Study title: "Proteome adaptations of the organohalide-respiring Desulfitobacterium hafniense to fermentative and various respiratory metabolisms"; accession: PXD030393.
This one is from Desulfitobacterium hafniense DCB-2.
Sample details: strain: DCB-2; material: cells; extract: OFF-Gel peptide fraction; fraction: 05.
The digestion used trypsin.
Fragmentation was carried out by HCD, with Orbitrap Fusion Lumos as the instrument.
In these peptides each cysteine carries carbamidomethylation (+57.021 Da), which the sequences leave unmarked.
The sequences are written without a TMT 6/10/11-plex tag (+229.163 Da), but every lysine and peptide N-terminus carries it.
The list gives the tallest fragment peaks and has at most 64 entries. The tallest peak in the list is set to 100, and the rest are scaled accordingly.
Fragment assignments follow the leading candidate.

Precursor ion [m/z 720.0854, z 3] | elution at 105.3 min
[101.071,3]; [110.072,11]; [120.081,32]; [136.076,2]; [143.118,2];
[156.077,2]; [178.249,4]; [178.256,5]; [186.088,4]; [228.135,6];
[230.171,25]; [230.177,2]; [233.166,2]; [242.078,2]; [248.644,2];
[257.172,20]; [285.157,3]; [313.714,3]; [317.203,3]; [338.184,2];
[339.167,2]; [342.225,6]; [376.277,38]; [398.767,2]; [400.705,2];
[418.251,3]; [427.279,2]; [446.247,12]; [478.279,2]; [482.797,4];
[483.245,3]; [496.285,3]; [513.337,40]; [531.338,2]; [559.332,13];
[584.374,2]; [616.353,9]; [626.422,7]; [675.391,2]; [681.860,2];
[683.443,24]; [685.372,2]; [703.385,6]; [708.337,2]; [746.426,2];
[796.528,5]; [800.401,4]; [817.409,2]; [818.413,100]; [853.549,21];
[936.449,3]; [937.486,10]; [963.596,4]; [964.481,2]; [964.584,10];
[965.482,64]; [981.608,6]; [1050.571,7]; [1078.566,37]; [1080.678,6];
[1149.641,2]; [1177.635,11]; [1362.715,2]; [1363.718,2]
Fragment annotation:
* 376.277 = y1 +K
* 513.337 = y2 +H
* 257.172 = y2^2+
* 626.422 = y3 +L
* 313.714 = y3^2+
* 683.443 = y4 +G
* 342.225 = y4^2+
* 796.528 = y5 +L
* 398.767 = y5^2+
* 853.549 = y6 +G
* 427.279 = y6^2+
* 981.608 = y7 +Q
* 1080.678 = y8 +V
* 317.203 = b1 +S
* 446.247 = b2 +E
* 559.332 = b3 +L
* 616.353 = b4 +G
* 703.385 = b5 +S
* 818.413 = b6 +D
* 965.482 = b7 +F
* 1078.566 = b8 +L
* 1177.635 = b9 +V
* 1362.715 = b11 +QG
* 964.584 = y7-17
* 482.797 = y7-17^2+
* 685.372 = b5-18
* 800.401 = b6-18
* 418.251 = a2
* 531.338 = a3
* 675.391 = a5
* 937.486 = a7
* 1050.571 = a8
* 1149.641 = a9
* 186.088 = internal QG
* 228.135 = internal VQ
* 285.157 = internal VQG
* 101.071 = Q immonium
* 110.072 = H immonium
* 120.081 = F immonium
* 230.171 = tag ion
* 1363.718 = b11 isotope
Candidate: SELGSDFLVQGLGLHK 0.99
PTMs: only the fixed ones | Molecular formula: C92[13C]8H162N22[15N]2O28 | Mass error: +6.7 ppm | Bonds covered: 15 of 15 | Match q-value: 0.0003 | Species: Desulfitobacterium hafniense | Neutral mass: 2157.234 Da